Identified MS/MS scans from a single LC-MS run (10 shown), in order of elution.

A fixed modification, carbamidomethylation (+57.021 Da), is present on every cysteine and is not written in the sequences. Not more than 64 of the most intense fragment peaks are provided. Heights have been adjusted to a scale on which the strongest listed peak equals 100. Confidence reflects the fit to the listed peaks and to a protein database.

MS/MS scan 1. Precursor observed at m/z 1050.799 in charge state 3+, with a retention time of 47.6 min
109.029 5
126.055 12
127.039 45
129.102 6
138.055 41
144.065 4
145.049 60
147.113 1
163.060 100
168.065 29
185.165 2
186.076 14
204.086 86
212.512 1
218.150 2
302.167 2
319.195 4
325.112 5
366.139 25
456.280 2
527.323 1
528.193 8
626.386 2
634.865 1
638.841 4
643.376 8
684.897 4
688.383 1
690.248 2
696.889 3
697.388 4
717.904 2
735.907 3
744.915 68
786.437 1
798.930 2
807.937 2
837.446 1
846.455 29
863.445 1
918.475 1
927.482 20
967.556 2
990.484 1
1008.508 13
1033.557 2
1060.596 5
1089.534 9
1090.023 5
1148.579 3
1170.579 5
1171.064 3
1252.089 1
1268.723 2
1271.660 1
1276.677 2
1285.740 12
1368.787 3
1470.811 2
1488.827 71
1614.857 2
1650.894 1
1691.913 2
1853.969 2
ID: VLKDAVNN(+1864.63)ITAK (prob. 90%)
Monoisotopic mass: 3149.3743 Da; Measured neutral mass: 3149.375 Da
Annotation:
m/z 204.086: oxonium HexNAc
m/z 1488.827: Y1
m/z 744.915: Y1++
m/z 138.055: oxonium HexNAc fragment
m/z 168.065: oxonium HexNAc-2H2O
m/z 846.455: Y2++
m/z 366.139: oxonium HexHexNAc
m/z 927.482: y(9)-H2O
m/z 186.076: oxonium HexNAc-H2O
m/z 1008.508: Y4++
m/z 1285.740: Y0
m/z 1089.534: Y5++
m/z 643.376: Y0++
m/z 528.193: oxonium Hex2HexNAc
m/z 129.102: y(1)-H2O
m/z 319.195: y(3)
m/z 144.065: oxonium HexNAc fragment
m/z 967.556: b(9)
m/z 1853.969: Y3
m/z 185.165: a(2)
m/z 1691.913: Y2
m/z 626.386: b(6)
m/z 456.280: b(4)
m/z 302.167: y(3)-NH3
m/z 218.150: y(2)
m/z 837.446: b(8)-NH3
m/z 527.323: b(5)
m/z 147.113: y(1)

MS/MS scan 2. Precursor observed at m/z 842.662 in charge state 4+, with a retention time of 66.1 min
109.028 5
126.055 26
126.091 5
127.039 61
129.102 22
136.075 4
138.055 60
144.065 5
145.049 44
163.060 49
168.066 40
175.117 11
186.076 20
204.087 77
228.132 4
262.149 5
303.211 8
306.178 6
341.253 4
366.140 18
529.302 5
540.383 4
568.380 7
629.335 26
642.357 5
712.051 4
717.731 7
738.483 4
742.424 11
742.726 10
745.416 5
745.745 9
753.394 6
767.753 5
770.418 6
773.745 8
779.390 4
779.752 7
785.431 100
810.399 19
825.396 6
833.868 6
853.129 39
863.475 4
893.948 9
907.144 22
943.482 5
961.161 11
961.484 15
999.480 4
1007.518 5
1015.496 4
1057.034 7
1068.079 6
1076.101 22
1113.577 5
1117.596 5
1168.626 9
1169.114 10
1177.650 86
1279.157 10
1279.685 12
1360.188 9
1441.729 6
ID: KLVQVGIYN(+1216.42)GTHVIPNDRK (prob. 90%)
Monoisotopic mass: 3366.6189 Da; Measured neutral mass: 3366.619 Da
Annotation:
m/z 785.431: Y1+++
m/z 1177.650: Y1++
m/z 204.087: oxonium HexNAc
m/z 138.055: oxonium HexNAc fragment
m/z 168.066: oxonium HexNAc-2H2O
m/z 853.129: Y2+++
m/z 629.335: y(5)
m/z 1076.101: Y0++
m/z 129.102: y(1)-H2O
m/z 907.144: Y3+++
m/z 186.076: oxonium HexNAc-H2O
m/z 366.140: oxonium HexHexNAc
m/z 742.424: y(6)
m/z 961.161: Y4+++
m/z 303.211: y(2)
m/z 717.731: Y0+++
m/z 568.380: b(5)
m/z 144.065: oxonium HexNAc fragment
m/z 136.075: Y immonium
m/z 540.383: a(5)
m/z 341.253: b(3)
m/z 228.132: internal VQ
m/z 738.483: b(7)

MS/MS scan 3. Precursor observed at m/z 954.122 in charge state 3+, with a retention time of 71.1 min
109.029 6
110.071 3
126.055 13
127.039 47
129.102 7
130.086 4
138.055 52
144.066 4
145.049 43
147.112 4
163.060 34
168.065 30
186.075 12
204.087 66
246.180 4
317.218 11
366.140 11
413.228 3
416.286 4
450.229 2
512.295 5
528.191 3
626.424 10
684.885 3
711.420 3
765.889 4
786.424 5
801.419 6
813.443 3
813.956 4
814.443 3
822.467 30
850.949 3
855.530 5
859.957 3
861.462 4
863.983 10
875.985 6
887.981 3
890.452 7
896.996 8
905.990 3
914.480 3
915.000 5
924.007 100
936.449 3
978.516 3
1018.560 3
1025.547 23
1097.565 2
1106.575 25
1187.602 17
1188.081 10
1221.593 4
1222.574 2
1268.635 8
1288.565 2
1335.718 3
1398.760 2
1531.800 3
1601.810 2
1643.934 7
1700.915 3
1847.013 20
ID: KFHVN(+1216.42)YTQPLVAVK (prob. 90%)
Monoisotopic mass: 2859.3424 Da; Measured neutral mass: 2859.344 Da
Annotation:
m/z 924.007: Y1++
m/z 204.087: oxonium HexNAc
m/z 138.055: oxonium HexNAc fragment
m/z 168.065: oxonium HexNAc-2H2O
m/z 822.467: Y0++
m/z 1106.575: Y3++
m/z 1025.547: Y2++
m/z 1847.013: Y1
m/z 1187.602: Y4++
m/z 186.075: oxonium HexNAc-H2O
m/z 366.140: oxonium HexHexNAc
m/z 317.218: y(3)
m/z 626.424: y(6)
m/z 1268.635: Y5++
m/z 1643.934: Y0
m/z 890.452: b(7)
m/z 129.102: y(1)-H2O
m/z 855.530: y(8)
m/z 512.295: b(4)
m/z 147.112: y(1)
m/z 246.180: y(2)
m/z 416.286: y(4)
m/z 130.086: y(1)-NH3
m/z 144.066: oxonium HexNAc fragment
m/z 684.885: y(12)++
m/z 413.228: b(3)
m/z 528.191: oxonium Hex2HexNAc
m/z 110.071: H immonium
m/z 1398.760: b(12)

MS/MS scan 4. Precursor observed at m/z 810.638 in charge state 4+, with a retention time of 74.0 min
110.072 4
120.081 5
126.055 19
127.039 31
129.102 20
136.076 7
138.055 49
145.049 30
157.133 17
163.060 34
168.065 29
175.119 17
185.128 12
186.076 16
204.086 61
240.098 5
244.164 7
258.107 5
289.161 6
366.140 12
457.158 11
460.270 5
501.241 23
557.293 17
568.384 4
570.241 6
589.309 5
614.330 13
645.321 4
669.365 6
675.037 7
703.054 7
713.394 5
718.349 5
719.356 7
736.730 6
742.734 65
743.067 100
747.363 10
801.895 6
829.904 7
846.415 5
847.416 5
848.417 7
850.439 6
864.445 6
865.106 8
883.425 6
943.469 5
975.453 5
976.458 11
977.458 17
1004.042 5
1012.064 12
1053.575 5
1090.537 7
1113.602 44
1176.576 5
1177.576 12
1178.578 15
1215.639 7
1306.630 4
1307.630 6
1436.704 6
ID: KLVQVGIYN(+1216.42)GTHVIPNDR (prob. 90%)
Monoisotopic mass: 3238.5239 Da; Measured neutral mass: 3238.523 Da
Annotation:
m/z 743.067: Y1+++ isotope
m/z 742.734: Y1+++
m/z 204.086: oxonium HexNAc
m/z 138.055: oxonium HexNAc fragment
m/z 1113.602: Y1++
m/z 168.065: oxonium HexNAc-2H2O
m/z 501.241: y(4)
m/z 175.119: y(1)
m/z 186.076: oxonium HexNAc-H2O
m/z 614.330: y(5)
m/z 366.140: oxonium HexHexNAc
m/z 1012.064: Y0++
m/z 675.037: Y0+++
m/z 719.356: y(13)-H2O++
m/z 136.076: Y immonium
m/z 864.445: Y3+++
m/z 713.394: y(6)
m/z 568.384: b(5)
m/z 110.072: H immonium

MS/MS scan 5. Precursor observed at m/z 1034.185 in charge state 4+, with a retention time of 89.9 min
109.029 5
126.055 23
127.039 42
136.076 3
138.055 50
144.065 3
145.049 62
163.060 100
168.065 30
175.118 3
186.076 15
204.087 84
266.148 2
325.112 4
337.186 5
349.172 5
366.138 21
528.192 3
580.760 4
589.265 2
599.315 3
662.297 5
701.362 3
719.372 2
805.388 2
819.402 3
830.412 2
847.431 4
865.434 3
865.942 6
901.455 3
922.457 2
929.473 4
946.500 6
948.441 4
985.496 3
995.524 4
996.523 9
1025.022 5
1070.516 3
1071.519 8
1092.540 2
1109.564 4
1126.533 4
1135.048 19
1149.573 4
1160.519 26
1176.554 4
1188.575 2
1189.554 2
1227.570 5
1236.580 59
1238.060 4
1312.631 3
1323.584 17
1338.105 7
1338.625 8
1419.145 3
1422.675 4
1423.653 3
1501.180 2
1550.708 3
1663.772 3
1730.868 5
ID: AGVN(+1864.63)YTLQVYPDEGYHISDK (prob. 90%)
Monoisotopic mass: 4132.7040 Da; Measured neutral mass: 4132.711 Da
Annotation:
m/z 204.087: oxonium HexNAc
m/z 1236.580: Y1++
m/z 138.055: oxonium HexNAc fragment
m/z 168.065: oxonium HexNAc-2H2O
m/z 1160.519: y(10)
m/z 366.138: oxonium HexHexNAc
m/z 1135.048: Y0++
m/z 1323.584: y(11)
m/z 186.076: oxonium HexNAc-H2O
m/z 946.500: b(9)
m/z 349.172: y(3)
m/z 662.297: y(11)++
m/z 580.760: y(10)++
m/z 948.441: y(8)
m/z 929.473: b(9)-NH3
m/z 1109.564: b(10)
m/z 847.431: b(8)
m/z 144.065: oxonium HexNAc fragment
m/z 1419.145: Y3++
m/z 1550.708: y(13)
m/z 528.192: oxonium Hex2HexNAc
m/z 599.315: y(5)
m/z 136.076: Y immonium
m/z 819.402: y(7)
m/z 701.362: b(7)-H2O
m/z 719.372: b(7)
m/z 830.412: b(8)-NH3
m/z 589.265: b(6)-NH3
m/z 1092.540: b(10)-NH3

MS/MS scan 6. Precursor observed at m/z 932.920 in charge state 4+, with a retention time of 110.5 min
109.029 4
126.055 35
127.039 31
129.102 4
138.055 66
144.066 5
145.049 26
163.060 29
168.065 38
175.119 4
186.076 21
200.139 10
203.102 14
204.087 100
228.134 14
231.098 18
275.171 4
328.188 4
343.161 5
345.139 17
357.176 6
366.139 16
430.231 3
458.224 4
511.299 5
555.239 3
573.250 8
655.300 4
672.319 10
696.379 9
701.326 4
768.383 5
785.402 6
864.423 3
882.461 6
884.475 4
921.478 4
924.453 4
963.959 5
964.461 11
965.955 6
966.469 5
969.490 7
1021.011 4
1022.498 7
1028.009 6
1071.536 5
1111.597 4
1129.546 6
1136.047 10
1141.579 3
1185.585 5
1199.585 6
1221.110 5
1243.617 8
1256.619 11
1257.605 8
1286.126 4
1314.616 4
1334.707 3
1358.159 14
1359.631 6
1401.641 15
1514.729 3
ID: TENLDVIVN(+1216.42)ISDTESWGQHVQK (prob. 90%)
Monoisotopic mass: 3727.6470 Da; Measured neutral mass: 3727.651 Da
Annotation:
m/z 204.087: oxonium HexNAc
m/z 138.055: oxonium HexNAc fragment
m/z 168.065: oxonium HexNAc-2H2O
m/z 186.076: oxonium HexNAc-H2O
m/z 231.098: b(2)
m/z 345.139: b(3)
m/z 366.139: oxonium HexHexNAc
m/z 1401.641: y(12)
m/z 1358.159: Y1++
m/z 203.102: a(2)
m/z 228.134: internal NL
m/z 1256.619: Y0++
m/z 672.319: b(6)
m/z 200.139: internal NL-CO
m/z 696.379: y(6)
m/z 573.250: b(5)
m/z 969.490: y(8)
m/z 785.402: b(7)
m/z 357.176: internal ENL
m/z 1028.009: y(18)++
m/z 882.461: y(7)
m/z 1199.585: y(10)
m/z 343.161: internal NLD
m/z 511.299: y(4)
m/z 144.066: oxonium HexNAc fragment
m/z 768.383: b(7)-NH3
m/z 655.300: b(6)-NH3
m/z 458.224: b(4)
m/z 275.171: y(2)
m/z 884.475: b(8)
m/z 1111.597: b(10)
m/z 328.188: internal LDV
m/z 1314.616: y(11)
m/z 701.326: y(12)++
m/z 129.102: y(1)-H2O
m/z 430.231: a(4)
m/z 555.239: b(5)-H2O
m/z 1141.579: y(20)++
m/z 864.423: y(15)++
m/z 1514.729: y(13)

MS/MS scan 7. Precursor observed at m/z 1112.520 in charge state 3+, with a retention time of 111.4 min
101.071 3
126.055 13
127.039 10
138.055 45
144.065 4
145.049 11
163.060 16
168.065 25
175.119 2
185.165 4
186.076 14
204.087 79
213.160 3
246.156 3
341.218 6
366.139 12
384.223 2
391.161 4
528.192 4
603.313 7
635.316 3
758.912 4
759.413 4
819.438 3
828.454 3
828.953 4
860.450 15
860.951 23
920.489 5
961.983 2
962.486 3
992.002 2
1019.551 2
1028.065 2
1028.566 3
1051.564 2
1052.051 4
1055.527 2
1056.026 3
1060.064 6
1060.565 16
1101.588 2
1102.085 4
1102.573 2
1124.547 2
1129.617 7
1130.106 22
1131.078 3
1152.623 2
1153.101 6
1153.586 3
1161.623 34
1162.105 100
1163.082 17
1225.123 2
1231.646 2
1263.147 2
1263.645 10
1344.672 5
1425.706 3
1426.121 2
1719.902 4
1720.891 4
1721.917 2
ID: VLQFDPGTKN(+1216.42)VTALLM(+15.99)EAR (prob. 90%)
Monoisotopic mass: 3334.5372 Da; Measured neutral mass: 3334.538 Da
Annotation:
m/z 204.087: oxonium HexNAc
m/z 138.055: oxonium HexNAc fragment
m/z 168.065: oxonium HexNAc-2H2O
m/z 186.076: oxonium HexNAc-H2O
m/z 366.139: oxonium HexHexNAc
m/z 603.313: b(5)
m/z 1060.064: Y0++
m/z 341.218: b(3)
m/z 920.489: y(8)
m/z 759.413: y(14)++ isotope
m/z 391.161: internal QFD
m/z 144.065: oxonium HexNAc fragment
m/z 758.912: y(14)++
m/z 528.192: oxonium Hex2HexNAc
m/z 185.165: a(2)
m/z 213.160: b(2)
m/z 101.071: Q immonium
m/z 635.316: y(5)
m/z 246.156: y(2)
m/z 819.438: y(7)
m/z 175.119: y(1)
m/z 1263.147: Y2++
m/z 1019.551: y(9)
m/z 384.223: internal PGTK

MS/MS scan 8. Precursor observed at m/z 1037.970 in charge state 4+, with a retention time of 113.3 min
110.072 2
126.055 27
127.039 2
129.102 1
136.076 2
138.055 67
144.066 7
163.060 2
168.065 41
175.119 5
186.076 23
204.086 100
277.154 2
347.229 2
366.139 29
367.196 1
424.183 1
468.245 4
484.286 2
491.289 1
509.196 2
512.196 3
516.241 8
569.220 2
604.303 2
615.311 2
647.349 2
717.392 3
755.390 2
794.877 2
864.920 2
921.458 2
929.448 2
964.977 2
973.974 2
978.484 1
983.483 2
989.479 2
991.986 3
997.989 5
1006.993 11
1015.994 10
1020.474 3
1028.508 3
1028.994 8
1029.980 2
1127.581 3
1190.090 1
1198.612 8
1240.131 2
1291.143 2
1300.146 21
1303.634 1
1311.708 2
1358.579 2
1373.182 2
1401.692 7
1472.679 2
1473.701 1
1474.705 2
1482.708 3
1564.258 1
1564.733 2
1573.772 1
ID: YIITWDHVVALSNESTVTGYK plus an N-glycan near 1753 Da; its composition is open (prob. 90%)
Measured neutral mass: 4147.851 Da
Annotation:
m/z 204.086: oxonium HexNAc
m/z 138.055: oxonium HexNAc fragment
m/z 168.065: oxonium HexNAc-2H2O
m/z 366.139: oxonium HexHexNAc
m/z 186.076: oxonium HexNAc-H2O
m/z 1300.146: Y1++
m/z 1006.993: b(18)-NH3++
m/z 516.241: internal ITWD
m/z 1198.612: b(10)
m/z 1401.692: Y2++
m/z 144.066: oxonium HexNAc fragment
m/z 468.245: y(4)
m/z 1127.581: b(9)
m/z 512.196: oxonium HexHexNAcFuc
m/z 1482.708: Y3++
m/z 1028.508: b(8)
m/z 929.448: b(7)
m/z 864.920: b(15)++
m/z 136.076: Y immonium
m/z 983.483: Y2+Fuc+++
m/z 1373.182: Y1+Fuc++
m/z 1474.705: Y2+Fuc++
m/z 647.349: b(11)-H2O++
m/z 277.154: b(2)
m/z 1311.708: b(11)
m/z 110.072: H immonium
m/z 755.390: y(7)
m/z 964.977: b(17)++
m/z 367.196: y(3)
m/z 491.289: b(4)
m/z 129.102: y(1)-H2O

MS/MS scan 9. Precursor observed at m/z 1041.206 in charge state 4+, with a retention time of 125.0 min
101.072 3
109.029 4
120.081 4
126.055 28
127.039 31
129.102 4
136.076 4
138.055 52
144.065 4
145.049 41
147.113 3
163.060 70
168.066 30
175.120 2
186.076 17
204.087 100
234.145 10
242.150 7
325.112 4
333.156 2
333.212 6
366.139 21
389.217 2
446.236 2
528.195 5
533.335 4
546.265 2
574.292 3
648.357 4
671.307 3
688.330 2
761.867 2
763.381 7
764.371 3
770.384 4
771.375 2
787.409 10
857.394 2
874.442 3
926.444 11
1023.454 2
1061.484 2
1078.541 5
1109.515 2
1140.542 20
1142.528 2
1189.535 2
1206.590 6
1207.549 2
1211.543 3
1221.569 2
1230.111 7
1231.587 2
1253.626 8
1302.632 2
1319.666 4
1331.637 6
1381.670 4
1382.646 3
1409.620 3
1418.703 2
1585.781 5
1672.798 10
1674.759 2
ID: IQFGGAN(+1702.58)VSGFQIVDYDDSLVSK (prob. 90%)
Monoisotopic mass: 4160.7830 Da; Measured neutral mass: 4160.795 Da
Annotation:
m/z 204.087: oxonium HexNAc
m/z 138.055: oxonium HexNAc fragment
m/z 168.066: oxonium HexNAc-2H2O
m/z 366.139: oxonium HexHexNAc
m/z 1140.542: y(10)
m/z 186.076: oxonium HexNAc-H2O
m/z 926.444: y(8)
m/z 234.145: y(2)
m/z 787.409: b(8)
m/z 1672.798: y(15)
m/z 1253.626: y(11)
m/z 763.381: y(7)
m/z 1230.111: Y0++
m/z 242.150: b(2)
m/z 333.212: y(3)
m/z 1331.637: Y1++
m/z 1206.590: b(12)
m/z 528.195: oxonium Hex2HexNAc
m/z 1078.541: b(11)
m/z 1585.781: y(14)
m/z 648.357: y(6)
m/z 770.384: b(8)-NH3
m/z 533.335: y(5)
m/z 144.065: oxonium HexNAc fragment
m/z 136.076: Y immonium
m/z 120.081: F immonium
m/z 129.102: y(1)-H2O
m/z 1381.670: y(12)
m/z 1319.666: b(13)
m/z 874.442: b(9)
m/z 101.072: Q immonium
m/z 147.113: y(1)
m/z 671.307: b(7)-NH3
m/z 574.292: b(6)
m/z 389.217: b(3)
m/z 1023.454: y(9)-H2O
m/z 1061.484: b(11)-NH3
m/z 1109.515: y(21)++
m/z 688.330: b(7)
m/z 333.156: internal QFG
m/z 1302.632: b(13)-NH3
m/z 446.236: b(4)

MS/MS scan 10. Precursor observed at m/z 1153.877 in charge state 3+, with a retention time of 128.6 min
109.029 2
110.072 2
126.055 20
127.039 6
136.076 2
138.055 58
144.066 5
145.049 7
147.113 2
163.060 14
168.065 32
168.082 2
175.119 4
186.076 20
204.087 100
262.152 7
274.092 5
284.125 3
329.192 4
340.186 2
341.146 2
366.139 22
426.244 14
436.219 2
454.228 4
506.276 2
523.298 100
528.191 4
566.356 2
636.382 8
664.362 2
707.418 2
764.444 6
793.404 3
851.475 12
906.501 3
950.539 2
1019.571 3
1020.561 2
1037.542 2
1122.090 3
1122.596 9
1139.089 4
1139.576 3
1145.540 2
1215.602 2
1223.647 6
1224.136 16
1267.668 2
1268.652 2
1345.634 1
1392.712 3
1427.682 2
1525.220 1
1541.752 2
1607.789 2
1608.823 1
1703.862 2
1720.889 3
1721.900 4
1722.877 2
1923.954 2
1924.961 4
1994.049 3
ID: IGPGEPLELLCNVSGALPPPGR, glycosylated (about 1216 Da of glycan, composition uncertain) (prob. 90%)
Measured neutral mass: 3458.609 Da
Annotation:
m/z 204.087: oxonium HexNAc
m/z 523.298: y(5)
m/z 138.055: oxonium HexNAc fragment
m/z 168.065: oxonium HexNAc-2H2O
m/z 366.139: oxonium HexHexNAc
m/z 186.076: oxonium HexNAc-H2O
m/z 426.244: y(4)
m/z 851.475: y(9)
m/z 636.382: y(6)
m/z 262.152: y(5)++
m/z 764.444: y(8)
m/z 1223.647: Y1++
m/z 144.066: oxonium HexNAc fragment
m/z 454.228: b(5)
m/z 329.192: y(3)
m/z 528.191: oxonium Hex2HexNAc
m/z 1721.900: b(17) isotope
m/z 175.119: y(1)
m/z 906.501: b(9)
m/z 1994.049: b(20)-H2O
m/z 284.125: internal PGE
m/z 793.404: b(8)
m/z 1720.889: b(17)
m/z 1392.712: b(13)
m/z 1019.571: b(10)
m/z 1122.090: Y0++
m/z 950.539: y(10)
m/z 341.146: internal GPGE
m/z 436.219: b(5)-H2O
m/z 340.186: internal EPL
m/z 707.418: y(7)
m/z 1607.789: b(16)
m/z 664.362: b(7)
m/z 506.276: y(5)-NH3
m/z 1703.862: b(17)-NH3
m/z 566.356: internal PLELL

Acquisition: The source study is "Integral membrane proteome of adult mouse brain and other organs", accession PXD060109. Sample source (organism): Mus musculus. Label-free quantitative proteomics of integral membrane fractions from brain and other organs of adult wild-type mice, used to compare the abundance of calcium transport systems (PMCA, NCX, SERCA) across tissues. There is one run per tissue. The sample: genotype: wild type; material: forebrain; extract: integral membrane fraction (carbonate-extracted); time: adult. Proteolysis: trypsin.